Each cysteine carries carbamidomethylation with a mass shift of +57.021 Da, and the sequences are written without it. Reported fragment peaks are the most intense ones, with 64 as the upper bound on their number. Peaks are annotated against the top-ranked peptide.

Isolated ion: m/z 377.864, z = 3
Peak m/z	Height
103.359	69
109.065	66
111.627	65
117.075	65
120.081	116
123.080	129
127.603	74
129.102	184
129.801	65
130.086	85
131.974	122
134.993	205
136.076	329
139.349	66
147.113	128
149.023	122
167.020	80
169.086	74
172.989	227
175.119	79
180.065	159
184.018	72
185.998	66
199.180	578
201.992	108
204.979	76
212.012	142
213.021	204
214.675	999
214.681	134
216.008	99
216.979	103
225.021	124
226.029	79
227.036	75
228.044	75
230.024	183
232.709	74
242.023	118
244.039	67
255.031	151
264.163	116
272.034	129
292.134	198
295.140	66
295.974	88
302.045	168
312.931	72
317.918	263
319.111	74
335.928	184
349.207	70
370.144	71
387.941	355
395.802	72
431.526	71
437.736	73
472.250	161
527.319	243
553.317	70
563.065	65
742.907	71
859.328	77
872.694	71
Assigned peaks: y1 +R = 175.119; y4 +PEA = 472.250; b2 +YQ = 292.134; immonium Y = 136.076
Interpretation: YQLAPSPEAR
Confidence: high
Competing matches: none close
PTMs: none | Elemental formula: C50H78N14O16 | Monoisotopic mass: 1130.5720 Da | Share of listed intensity explained: 9% | Cleavages seen: 3 of 9 | Species: Synechocystis sp. | Neutral mass: 1130.570 Da | Order not shown by the fragments: Y1-Q2, L3-S6, P7-A9

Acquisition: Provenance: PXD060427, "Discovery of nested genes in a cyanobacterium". Sample source (organism): Synechocystis sp. PCC 6803. Conditions of this sample: strain: PCC 6803; material: cells; genotype: wild type with plasmid pVZ322S expressing Slr1079-3xFLAG; treatment: bait: Slr1079-3xFLAG; time: 24 h after rhamnose induction; medium: CD medium (high-density cultivation); extract: anti-FLAG co-immunoprecipitation eluate. The protease used was trypsin. Acquisition was done on Q Exactive HF. Fragment peaks have been charge-reduced to 1+ wherever their charge could be determined.